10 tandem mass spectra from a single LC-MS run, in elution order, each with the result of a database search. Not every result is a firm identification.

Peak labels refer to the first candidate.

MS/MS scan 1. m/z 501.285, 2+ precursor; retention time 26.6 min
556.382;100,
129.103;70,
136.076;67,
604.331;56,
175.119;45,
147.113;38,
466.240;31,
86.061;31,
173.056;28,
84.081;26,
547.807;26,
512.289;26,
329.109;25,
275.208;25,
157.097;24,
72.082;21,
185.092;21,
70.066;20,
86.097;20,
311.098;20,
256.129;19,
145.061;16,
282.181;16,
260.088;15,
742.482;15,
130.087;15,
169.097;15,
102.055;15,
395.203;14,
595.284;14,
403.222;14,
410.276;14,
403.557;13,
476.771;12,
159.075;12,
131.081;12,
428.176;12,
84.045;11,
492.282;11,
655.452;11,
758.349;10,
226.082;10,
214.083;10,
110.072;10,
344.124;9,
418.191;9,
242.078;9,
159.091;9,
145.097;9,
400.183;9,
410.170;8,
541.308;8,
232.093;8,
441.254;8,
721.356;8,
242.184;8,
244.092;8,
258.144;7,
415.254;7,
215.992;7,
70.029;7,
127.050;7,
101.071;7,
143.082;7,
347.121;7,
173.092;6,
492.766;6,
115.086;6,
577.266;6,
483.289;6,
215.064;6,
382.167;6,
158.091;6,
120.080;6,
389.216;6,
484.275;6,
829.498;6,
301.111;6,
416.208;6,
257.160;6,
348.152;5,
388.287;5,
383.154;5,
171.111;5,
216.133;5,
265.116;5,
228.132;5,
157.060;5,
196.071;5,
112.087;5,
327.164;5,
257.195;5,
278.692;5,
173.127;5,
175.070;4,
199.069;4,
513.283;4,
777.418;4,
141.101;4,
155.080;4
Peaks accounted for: [(147.113, "y1 +K"), (275.208, "y2 +K"), (388.287, "y3 +I"), (556.382, "y5 +PA"), (278.692, "y5²⁺"), (655.452, "y6 +V"), (742.482, "y7 +S"), (415.254, "y8²⁺ +S"), (173.056, "b2 +N[Deamidated]G"), (260.088, "b3 +S"), (347.121, "b4 +S"), (129.103, "y1-H2O"), (130.087, "y1-NH3"), (257.195, "y2-H2O"), (242.078, "b3-H2O"), (329.109, "b4-H2O"), (428.176, "b5-H2O"), (145.061, "a2"), (232.093, "a3"), (492.282, "parent-H2O²⁺"), (492.766, "parent-NH3²⁺"), (282.181, "internal PAI"), (410.276, "internal PAIK"), (70.066, "Imm-P"), (72.082, "Imm-V"), (84.081, "Imm-K-NH3"), (86.097, "Imm-L/I")]
Candidate: N[Deamidated]GSSVPAIKK
ID confidence: 0.98
Could also be: nothing close
Formula: C43H76N12O15 | Explained intensity: 40%

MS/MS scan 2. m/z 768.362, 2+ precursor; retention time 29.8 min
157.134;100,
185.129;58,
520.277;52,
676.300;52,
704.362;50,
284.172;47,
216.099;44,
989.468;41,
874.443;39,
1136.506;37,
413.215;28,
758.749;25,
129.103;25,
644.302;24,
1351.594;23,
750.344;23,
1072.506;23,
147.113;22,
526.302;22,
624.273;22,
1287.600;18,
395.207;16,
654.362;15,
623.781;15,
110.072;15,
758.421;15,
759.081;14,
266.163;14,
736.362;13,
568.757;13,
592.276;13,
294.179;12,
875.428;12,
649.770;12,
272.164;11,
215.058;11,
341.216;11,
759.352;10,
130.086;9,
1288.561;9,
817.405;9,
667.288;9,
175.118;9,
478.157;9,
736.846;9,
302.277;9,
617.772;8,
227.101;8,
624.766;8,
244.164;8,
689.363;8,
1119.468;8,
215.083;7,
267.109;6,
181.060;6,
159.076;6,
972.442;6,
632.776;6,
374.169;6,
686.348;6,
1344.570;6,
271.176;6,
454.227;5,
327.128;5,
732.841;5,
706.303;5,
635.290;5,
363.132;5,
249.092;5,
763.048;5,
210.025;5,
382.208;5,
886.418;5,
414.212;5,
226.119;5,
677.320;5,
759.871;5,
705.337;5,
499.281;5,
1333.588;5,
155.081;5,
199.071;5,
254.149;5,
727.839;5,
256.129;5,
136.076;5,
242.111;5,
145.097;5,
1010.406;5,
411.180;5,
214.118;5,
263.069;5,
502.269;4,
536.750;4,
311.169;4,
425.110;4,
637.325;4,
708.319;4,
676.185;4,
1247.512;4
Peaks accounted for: [(147.113, "y1 +K"), (284.172, "y2 +H"), (413.215, "y3 +E"), (526.302, "y4 +I"), (654.362, "y5 +Q"), (874.443, "y7 +GY"), (989.468, "y8 +N[Deamidated]"), (1136.506, "y9 +M[Oxidation]"), (568.757, "y9²⁺"), (1351.594, "y11 +SQ"), (676.300, "y11²⁺"), (732.841, "y12²⁺ +I"), (185.129, "b2 +AI"), (272.164, "b3 +S"), (129.103, "y1-H2O"), (130.086, "y1-NH3"), (266.163, "y2-H2O"), (395.207, "y3-H2O"), (637.325, "y5-NH3"), (972.442, "y8-NH3"), (1072.506, "y9-CH4SO"), (1119.468, "y9-NH3"), (623.781, "y10-H2O²⁺"), (624.273, "y10-NH3²⁺"), (1287.600, "y11-CH4SO"), (1333.588, "y11-H2O"), (644.302, "y11-CH4SO²⁺"), (667.288, "y11-H2O²⁺"), (254.149, "b3-H2O"), (382.208, "b4-H2O"), (157.134, "a2"), (244.164, "a3"), (736.362, "parent-CH4SO²⁺"), (759.352, "parent-H2O²⁺"), (216.099, "internal SQ"), (263.069, "internal M[Oxidation]N[Deamidated]"), (267.109, "internal EH"), (363.132, "internal SQM[Oxidation]"), (110.072, "Imm-H"), (136.076, "Imm-Y")]
Candidate: AISQM[Oxidation]N[Deamidated]GYQIEHK
ID confidence: 0.95
Could also be: nothing close
Formula: C65H102N18O23S | Explained intensity: 61%

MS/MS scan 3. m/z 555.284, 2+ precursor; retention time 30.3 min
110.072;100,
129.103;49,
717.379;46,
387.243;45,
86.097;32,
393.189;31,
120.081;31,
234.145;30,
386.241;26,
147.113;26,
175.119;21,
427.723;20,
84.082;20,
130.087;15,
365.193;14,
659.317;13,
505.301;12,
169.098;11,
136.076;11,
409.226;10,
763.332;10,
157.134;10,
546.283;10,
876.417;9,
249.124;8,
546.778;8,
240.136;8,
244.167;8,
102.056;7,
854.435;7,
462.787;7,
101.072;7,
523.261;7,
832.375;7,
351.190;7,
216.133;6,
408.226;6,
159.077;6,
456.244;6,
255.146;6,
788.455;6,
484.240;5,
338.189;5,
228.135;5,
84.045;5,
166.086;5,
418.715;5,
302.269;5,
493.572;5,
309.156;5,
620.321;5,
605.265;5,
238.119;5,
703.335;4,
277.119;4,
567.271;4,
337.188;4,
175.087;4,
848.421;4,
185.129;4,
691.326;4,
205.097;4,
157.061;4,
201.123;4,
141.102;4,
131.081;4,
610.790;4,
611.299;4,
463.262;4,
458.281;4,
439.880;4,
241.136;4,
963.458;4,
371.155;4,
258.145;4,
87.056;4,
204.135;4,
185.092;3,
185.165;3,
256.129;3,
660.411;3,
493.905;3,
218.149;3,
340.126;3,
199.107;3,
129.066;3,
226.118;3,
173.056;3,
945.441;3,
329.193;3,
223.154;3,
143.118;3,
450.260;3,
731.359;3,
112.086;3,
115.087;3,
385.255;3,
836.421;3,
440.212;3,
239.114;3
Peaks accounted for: [(147.113, "y1 +K"), (234.145, "y2 +S"), (505.301, "y5 +TGI"), (620.321, "y6 +D"), (717.379, "y7 +P"), (854.435, "y8 +H"), (427.723, "y8²⁺"), (157.061, "b1 +[Formyl]-Q"), (256.129, "b2 +V"), (393.189, "b3 +H"), (605.265, "b5 +PD"), (763.332, "b7 +TG"), (876.417, "b8 +I"), (963.458, "b9 +S"), (129.103, "y1-H2O"), (130.087, "y1-NH3"), (216.133, "y2-H2O"), (386.241, "y4-H2O"), (836.421, "y8-H2O"), (418.715, "y8-H2O²⁺"), (238.119, "b2-H2O"), (945.441, "b9-H2O"), (129.066, "a1"), (228.135, "a2"), (365.193, "a3"), (848.421, "a8"), (546.283, "parent-H2O²⁺"), (131.081, "internal TG-CO"), (159.077, "internal TG"), (201.123, "internal IS"), (240.136, "internal GIS-H2O"), (258.145, "internal GIS"), (371.155, "internal PDTG"), (484.240, "internal PDTGI"), (84.045, "Imm-Q-NH3"), (84.082, "Imm-K-NH3"), (86.097, "Imm-L/I"), (101.072, "Imm-Q"), (110.072, "Imm-H")]
Candidate: [Formyl]-QVHPDTGISK
ID confidence: 0.90
Could also be: nothing close
Formula: C47H76N14O17 | Explained intensity: 59%

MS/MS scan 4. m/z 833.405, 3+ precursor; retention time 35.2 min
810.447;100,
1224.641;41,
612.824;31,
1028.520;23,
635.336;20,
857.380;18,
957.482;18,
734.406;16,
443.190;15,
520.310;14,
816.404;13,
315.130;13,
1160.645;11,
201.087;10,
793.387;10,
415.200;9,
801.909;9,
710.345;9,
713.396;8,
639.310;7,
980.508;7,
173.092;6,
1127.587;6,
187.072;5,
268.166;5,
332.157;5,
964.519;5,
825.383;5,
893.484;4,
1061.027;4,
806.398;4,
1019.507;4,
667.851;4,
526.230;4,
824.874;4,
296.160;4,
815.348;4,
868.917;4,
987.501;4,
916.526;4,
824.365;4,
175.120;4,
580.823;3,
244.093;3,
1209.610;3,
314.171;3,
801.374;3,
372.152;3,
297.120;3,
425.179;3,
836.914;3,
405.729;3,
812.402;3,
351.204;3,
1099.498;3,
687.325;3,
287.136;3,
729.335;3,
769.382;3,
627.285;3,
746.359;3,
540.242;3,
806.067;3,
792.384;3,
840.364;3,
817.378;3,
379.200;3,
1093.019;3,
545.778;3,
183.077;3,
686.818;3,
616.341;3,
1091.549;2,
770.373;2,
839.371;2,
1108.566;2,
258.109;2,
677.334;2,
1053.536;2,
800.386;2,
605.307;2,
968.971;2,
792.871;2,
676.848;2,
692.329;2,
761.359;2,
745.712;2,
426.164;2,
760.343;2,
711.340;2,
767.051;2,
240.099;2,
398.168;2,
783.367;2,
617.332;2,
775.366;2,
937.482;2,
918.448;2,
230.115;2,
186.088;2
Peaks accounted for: [(520.310, "y5"), (635.336, "y6 +D"), (734.406, "y7 +V"), (980.508, "y9 +M[Oxidation]V"), (1108.566, "y10 +Q"), (1209.610, "y11 +T"), (605.307, "y11²⁺"), (1093.019, "y20²⁺"), (201.087, "b2 +EA"), (314.171, "b3 +L"), (1091.549, "y10-NH3"), (545.778, "y10-H2O²⁺"), (1061.027, "y20-CH4SO²⁺"), (183.077, "b2-H2O"), (296.160, "b3-H2O"), (1099.498, "b10-H2O"), (686.818, "b13-H2O²⁺"), (824.365, "b15-H2O²⁺"), (173.092, "a2"), (687.325, "b13-H2O²⁺ 13C"), (824.874, "b15-H2O²⁺ 13C"), (825.383, "b15-H2O²⁺ 13C2")]
Candidate: EALM[Dioxidation]TTVHAMTATQM[Oxidation]VVDGTSKK
ID confidence: 0.35
Could also be: other (prob. 0.65)

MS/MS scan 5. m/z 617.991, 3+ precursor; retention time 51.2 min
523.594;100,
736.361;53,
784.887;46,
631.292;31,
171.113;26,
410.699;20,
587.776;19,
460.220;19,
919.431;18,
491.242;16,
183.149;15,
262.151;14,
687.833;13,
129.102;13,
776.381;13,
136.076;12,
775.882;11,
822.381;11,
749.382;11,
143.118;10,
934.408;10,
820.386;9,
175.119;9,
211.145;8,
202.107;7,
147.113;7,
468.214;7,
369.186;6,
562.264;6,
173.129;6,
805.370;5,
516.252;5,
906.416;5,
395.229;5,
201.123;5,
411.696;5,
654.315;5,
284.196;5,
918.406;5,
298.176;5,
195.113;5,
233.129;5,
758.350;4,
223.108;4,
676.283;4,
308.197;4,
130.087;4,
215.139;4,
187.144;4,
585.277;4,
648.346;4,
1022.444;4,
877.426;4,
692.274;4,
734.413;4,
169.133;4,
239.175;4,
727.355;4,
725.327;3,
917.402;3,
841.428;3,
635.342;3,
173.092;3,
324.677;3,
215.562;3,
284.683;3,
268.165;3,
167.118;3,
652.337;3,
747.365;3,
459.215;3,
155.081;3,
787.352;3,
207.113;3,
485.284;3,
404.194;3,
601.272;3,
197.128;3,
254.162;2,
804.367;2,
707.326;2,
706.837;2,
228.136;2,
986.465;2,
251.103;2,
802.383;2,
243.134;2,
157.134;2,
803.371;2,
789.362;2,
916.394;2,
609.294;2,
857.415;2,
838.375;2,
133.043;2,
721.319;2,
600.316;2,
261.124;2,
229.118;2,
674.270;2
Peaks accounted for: [(175.119, "y1 +R"), (262.151, "y2 +S"), (648.346, "y5 +RTE"), (324.677, "y5²⁺"), (820.386, "y7 +GD"), (410.699, "y7²⁺"), (468.214, "y8²⁺ +N[Deamidated]"), (587.776, "y11²⁺ +PAA"), (631.292, "y12²⁺ +S"), (687.833, "y13²⁺ +I"), (736.361, "y14²⁺ +P"), (784.887, "y15²⁺ +P"), (523.594, "y15³⁺"), (841.428, "y16²⁺ +L"), (171.113, "b2 +VA"), (284.196, "b3 +L"), (802.383, "y7-H2O"), (803.371, "y7-NH3"), (917.402, "y8-H2O"), (727.355, "y14-H2O²⁺"), (775.882, "y15-H2O²⁺"), (776.381, "y15-NH3²⁺"), (143.118, "a2"), (167.118, "internal PP-CO"), (173.129, "internal IS-CO"), (183.149, "internal LP-CO"), (195.113, "internal PP"), (201.123, "internal IS"), (211.145, "internal LP"), (298.176, "internal PIS"), (308.197, "internal LPP"), (395.229, "internal PPIS")]
Candidate: VALPPISPAAN[Deamidated]GDRTESR
ID confidence: 0.99
Could also be: nothing close
Formula: C78H130N24O28 | Explained intensity: 59%

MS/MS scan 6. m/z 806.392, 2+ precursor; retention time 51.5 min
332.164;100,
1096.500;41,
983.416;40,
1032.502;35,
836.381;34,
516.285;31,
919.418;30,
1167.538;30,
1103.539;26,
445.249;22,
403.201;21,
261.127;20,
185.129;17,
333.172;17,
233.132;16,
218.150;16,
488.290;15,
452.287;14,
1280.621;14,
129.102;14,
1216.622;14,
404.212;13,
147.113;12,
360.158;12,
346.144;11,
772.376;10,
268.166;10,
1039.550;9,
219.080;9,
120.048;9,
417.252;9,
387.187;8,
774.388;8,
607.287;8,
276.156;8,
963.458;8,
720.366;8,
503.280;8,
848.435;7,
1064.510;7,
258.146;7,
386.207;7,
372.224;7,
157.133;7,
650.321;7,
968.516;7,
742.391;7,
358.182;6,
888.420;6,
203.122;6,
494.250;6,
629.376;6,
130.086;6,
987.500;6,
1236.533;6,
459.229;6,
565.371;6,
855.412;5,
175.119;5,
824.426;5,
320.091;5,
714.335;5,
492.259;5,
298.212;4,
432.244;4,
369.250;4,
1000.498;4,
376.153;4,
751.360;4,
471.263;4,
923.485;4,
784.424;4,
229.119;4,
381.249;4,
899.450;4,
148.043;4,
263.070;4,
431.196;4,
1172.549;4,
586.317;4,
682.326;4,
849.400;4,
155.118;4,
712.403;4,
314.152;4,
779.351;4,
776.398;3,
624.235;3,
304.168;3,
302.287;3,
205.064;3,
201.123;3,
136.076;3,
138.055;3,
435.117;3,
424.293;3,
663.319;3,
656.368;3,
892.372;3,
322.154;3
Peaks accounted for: [(147.113, "y1 +K"), (276.156, "y2 +E"), (404.212, "y3 +Q"), (503.280, "y4 +V"), (983.416, "y8"), (1096.500, "y9 +I"), (1167.538, "y10 +A"), (1280.621, "y11 +L"), (714.335, "y12²⁺ +M[Oxidation]"), (185.129, "b2 +LA"), (332.164, "b3 +M[Oxidation]"), (445.249, "b4 +L"), (516.285, "b5 +A"), (129.102, "y1-H2O"), (130.086, "y1-NH3"), (258.146, "y2-H2O"), (386.207, "y3-H2O"), (387.187, "y3-NH3"), (268.166, "b3-CH4SO"), (314.152, "b3-H2O"), (381.249, "b4-CH4SO"), (452.287, "b5-CH4SO"), (565.371, "b6-CH4SO"), (774.388, "b7-H2O"), (157.133, "a2"), (304.168, "a3"), (417.252, "a4"), (488.290, "a5"), (298.212, "internal LAI"), (360.158, "internal EMV"), (403.201, "internal AM[Oxidation]LA")]
Candidate: LAM[Oxidation]LAIM[Dioxidation]GEMVQEK
ID confidence: 0.55
Could also be: LAM[Oxidation]LAIMGEM[Dioxidation]VQEK (prob. 0.35)
The fragments leave the site open.

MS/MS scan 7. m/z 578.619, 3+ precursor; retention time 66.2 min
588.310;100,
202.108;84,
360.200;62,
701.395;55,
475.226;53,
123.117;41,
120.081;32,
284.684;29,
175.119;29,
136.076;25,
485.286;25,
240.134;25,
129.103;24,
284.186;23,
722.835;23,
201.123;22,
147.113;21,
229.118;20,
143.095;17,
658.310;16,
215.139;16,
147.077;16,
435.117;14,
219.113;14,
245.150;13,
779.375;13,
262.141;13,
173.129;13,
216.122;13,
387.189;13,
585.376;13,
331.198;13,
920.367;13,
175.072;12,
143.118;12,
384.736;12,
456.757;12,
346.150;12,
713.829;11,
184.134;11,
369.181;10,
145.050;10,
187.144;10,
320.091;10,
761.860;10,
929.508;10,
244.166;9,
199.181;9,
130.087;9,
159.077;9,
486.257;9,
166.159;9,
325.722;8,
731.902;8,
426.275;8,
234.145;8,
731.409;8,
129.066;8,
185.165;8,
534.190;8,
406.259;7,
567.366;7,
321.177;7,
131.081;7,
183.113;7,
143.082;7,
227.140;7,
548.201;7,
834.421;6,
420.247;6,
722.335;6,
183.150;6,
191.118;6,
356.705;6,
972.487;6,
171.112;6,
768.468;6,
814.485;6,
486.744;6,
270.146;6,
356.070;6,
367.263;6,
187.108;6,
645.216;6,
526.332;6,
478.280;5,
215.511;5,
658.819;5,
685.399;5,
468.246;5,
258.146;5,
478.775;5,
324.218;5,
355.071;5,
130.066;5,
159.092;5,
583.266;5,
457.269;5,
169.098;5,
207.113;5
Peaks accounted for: [(175.119, "y1 +R"), (360.200, "y3 +GQ"), (475.226, "y4 +D"), (588.310, "y5 +L"), (701.395, "y6 +I"), (814.485, "y7 +L"), (929.508, "y8 +D"), (159.077, "b2 +GT"), (258.146, "b3 +V"), (387.189, "b4 +E"), (486.257, "b5 +V"), (658.310, "b7 +DG"), (920.367, "b9 +M[Oxidation]D"), (240.134, "b3-H2O"), (369.181, "b4-H2O"), (468.246, "b5-H2O"), (131.081, "a2"), (320.091, "internal DGM[Oxidation]"), (435.117, "internal DGM[Oxidation]D")]
Candidate: GTVEVDGM[Oxidation]DLILDGQR
ID confidence: 0.99
Could also be: nothing close
Formula: C71H120N20O28S | Explained intensity: 32%

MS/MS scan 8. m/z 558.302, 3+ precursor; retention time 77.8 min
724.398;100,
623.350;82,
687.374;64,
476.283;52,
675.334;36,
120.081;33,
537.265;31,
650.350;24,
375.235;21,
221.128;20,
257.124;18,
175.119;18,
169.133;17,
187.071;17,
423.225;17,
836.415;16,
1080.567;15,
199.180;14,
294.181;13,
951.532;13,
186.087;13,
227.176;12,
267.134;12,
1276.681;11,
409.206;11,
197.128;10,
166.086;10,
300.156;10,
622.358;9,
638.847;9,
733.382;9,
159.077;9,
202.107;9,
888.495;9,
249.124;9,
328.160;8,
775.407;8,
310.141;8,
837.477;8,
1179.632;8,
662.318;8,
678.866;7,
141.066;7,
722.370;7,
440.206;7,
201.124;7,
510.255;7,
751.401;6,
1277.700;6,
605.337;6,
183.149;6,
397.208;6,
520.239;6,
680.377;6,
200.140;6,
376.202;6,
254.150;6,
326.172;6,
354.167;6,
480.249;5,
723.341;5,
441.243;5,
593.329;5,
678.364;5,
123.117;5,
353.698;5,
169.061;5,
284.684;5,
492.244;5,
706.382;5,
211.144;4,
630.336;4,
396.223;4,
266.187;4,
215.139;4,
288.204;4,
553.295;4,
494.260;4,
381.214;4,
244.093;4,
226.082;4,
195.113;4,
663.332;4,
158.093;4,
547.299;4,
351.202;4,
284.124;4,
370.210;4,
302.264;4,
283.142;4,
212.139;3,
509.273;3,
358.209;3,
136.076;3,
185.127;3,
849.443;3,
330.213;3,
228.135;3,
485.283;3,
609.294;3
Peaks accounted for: [(175.119, "y1 +R"), (288.204, "y2 +I"), (375.235, "y3 +S"), (476.283, "y4 +T"), (623.350, "y5 +F"), (724.398, "y6 +T"), (837.477, "y7 +I"), (951.532, "y8 +N"), (1080.567, "y9 +E"), (1179.632, "y10 +V"), (1276.681, "y11 +P"), (638.847, "y11²⁺"), (687.374, "y12²⁺ +P"), (187.071, "b2 +AD"), (300.156, "b3 +L"), (397.208, "b4 +P"), (494.260, "b5 +P"), (593.329, "b6 +V"), (722.370, "b7 +E"), (836.415, "b8 +N"), (158.093, "y1-NH3"), (358.209, "y3-NH3"), (605.337, "y5-H2O"), (706.382, "y6-H2O"), (353.698, "y6-H2O²⁺"), (630.336, "y11-NH3²⁺"), (678.364, "y12-H2O²⁺"), (678.866, "y12-NH3²⁺"), (169.061, "b2-H2O"), (159.077, "a2"), (169.133, "internal PV-CO"), (183.149, "internal LP-CO"), (195.113, "internal PP"), (197.128, "internal PV"), (200.140, "internal NI-CO"), (201.124, "internal SI"), (211.144, "internal LP"), (215.139, "internal IT"), (221.128, "internal TF-CO"), (226.082, "internal EN-H2O"), (228.135, "internal NI"), (244.093, "internal EN"), (249.124, "internal TF"), (294.181, "internal PPV"), (326.172, "internal DLP"), (423.225, "internal DLPP"), (537.265, "internal PPVEN"), (553.295, "internal PVENI"), (650.350, "internal PPVENI"), (120.081, "Imm-F")]
Candidate: ADLPPVENITFTSIR
ID confidence: 0.99
Could also be: nothing close
Formula: C75H121N19O24 | Explained intensity: 68%

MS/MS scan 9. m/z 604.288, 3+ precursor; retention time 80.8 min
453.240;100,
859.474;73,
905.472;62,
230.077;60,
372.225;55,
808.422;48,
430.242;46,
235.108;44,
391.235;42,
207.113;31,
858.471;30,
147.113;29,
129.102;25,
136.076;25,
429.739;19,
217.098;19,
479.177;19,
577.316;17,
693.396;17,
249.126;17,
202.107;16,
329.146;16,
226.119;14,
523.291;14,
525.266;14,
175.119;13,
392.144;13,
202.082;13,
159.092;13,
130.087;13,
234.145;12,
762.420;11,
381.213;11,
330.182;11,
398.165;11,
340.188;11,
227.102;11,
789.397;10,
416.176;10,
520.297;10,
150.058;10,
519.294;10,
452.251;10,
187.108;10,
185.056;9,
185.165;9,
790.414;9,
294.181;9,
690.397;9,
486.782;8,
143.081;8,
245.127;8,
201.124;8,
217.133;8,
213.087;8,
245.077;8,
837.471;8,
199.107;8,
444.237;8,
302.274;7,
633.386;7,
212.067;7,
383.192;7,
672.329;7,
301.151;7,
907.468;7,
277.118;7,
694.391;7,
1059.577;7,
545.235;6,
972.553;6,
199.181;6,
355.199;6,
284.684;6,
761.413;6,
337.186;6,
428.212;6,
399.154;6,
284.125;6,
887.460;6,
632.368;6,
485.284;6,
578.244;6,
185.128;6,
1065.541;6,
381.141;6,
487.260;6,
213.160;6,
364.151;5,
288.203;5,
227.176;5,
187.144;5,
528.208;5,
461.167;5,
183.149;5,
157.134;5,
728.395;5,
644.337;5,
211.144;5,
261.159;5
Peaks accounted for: [(147.113, "y1 +K"), (234.145, "y2 +S"), (381.213, "y3 +F"), (452.251, "y4 +A"), (523.291, "y5 +A"), (693.396, "y7 +GL"), (808.422, "y8 +N[Deamidated]"), (905.472, "y9 +P"), (453.240, "y9²⁺"), (230.077, "b2 +DN"), (329.146, "b3 +V"), (416.176, "b4 +S"), (129.102, "y1-H2O"), (130.087, "y1-NH3"), (790.414, "y8-H2O"), (887.460, "y9-H2O"), (444.237, "y9-H2O²⁺"), (212.067, "b2-H2O"), (398.165, "b4-H2O"), (399.154, "b4-NH3"), (545.235, "b5-H2O"), (202.082, "a2"), (301.151, "a3"), (364.151, "internal SFE"), (383.192, "internal PN[Deamidated]GL"), (392.144, "internal FED"), (479.177, "internal SFED"), (525.266, "internal PN[Deamidated]GLAA")]
Candidate: DNVSFEDVPN[Deamidated]GLAAFSK
ID confidence: 0.90
Could also be: nothing close
Formula: C80H119N19O29 | Explained intensity: 39%

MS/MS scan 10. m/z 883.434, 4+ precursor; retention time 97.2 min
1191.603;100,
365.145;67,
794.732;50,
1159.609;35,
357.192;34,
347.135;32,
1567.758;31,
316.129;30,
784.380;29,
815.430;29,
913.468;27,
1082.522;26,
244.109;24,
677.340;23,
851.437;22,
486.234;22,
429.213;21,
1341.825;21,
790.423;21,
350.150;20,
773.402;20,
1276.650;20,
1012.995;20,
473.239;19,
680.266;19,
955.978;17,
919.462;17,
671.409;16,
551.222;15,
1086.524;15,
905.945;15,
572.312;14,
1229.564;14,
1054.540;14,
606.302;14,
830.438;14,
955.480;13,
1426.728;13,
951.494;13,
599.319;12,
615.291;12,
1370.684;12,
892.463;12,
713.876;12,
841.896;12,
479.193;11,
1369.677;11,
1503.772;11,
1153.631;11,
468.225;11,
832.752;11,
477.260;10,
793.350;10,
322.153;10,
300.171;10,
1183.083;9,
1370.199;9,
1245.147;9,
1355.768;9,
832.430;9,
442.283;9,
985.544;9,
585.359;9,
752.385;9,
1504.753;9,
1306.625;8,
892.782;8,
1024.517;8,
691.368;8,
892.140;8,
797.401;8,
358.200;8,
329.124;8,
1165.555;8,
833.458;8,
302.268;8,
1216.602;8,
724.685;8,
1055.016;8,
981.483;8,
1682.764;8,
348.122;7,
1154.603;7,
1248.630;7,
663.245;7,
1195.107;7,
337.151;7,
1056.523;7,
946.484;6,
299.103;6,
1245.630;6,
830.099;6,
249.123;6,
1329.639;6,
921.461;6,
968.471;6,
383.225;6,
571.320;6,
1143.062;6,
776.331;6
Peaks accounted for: [(477.260, "y3 +C[Carbamidomethyl]R[Methyl]K"), (606.302, "y4 +E"), (677.340, "y5 +A"), (790.423, "y6 +L"), (919.462, "y7 +E"), (1082.522, "y8 +Y"), (1229.564, "y9 +M[Oxidation]"), (615.291, "y9²⁺"), (1567.758, "y13"), (784.380, "y13²⁺"), (1682.764, "y14 +D"), (841.896, "y14²⁺"), (905.945, "y15²⁺ +K"), (955.480, "y16²⁺ +V"), (1012.995, "y17²⁺ +D"), (1086.524, "y18²⁺ +F"), (724.685, "y18³⁺"), (1143.062, "y19²⁺ +L"), (1191.603, "y20²⁺ +P"), (794.732, "y20³⁺"), (832.430, "y21³⁺ +L"), (1276.650, "y22²⁺ +G"), (851.437, "y22³⁺"), (1369.677, "y23²⁺ +W"), (913.468, "y23³⁺"), (365.145, "b3 +NSY"), (551.222, "b4 +W"), (680.266, "b5 +E"), (793.350, "b6 +L"), (1306.625, "b22²⁺"), (773.402, "y6-NH3"), (752.385, "y13-CH4SO²⁺"), (946.484, "y16-H2O²⁺"), (1183.083, "y20-NH3²⁺"), (347.135, "b3-H2O"), (348.122, "b3-NH3"), (663.245, "b5-NH3"), (776.331, "b6-NH3"), (337.151, "a3"), (244.109, "internal WG"), (300.171, "internal LW"), (316.129, "internal WE"), (322.153, "internal YW-CO"), (350.150, "internal YW"), (357.192, "internal LWG"), (429.213, "internal WEL"), (473.239, "internal PLFD"), (479.193, "internal YWE"), (486.234, "internal ELWG"), (955.978, "y16²⁺ 13C")]
Candidate: NSYWELWGLPLFDVKDPAAVM[Oxidation]YELAEC[Carbamidomethyl]R[Methyl]K
ID confidence: 0.75
Could also be: NSYWELWGLPLFDVKDPAAVM[Oxidation]YELAEC[Carbamidomethyl]RK[Methyl] (prob. 0.10); other (prob. 0.15)
The fragments leave the site open.

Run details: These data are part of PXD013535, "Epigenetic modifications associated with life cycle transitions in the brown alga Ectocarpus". Material from Ectocarpus siliculosus was analysed. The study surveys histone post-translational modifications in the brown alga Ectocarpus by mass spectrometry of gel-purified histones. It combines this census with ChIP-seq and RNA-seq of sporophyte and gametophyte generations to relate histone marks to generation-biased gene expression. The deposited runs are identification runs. The digest was prepared with trypsin. Peptides were fragmented with HCD and the spectra were recorded on Q Exactive HF-X.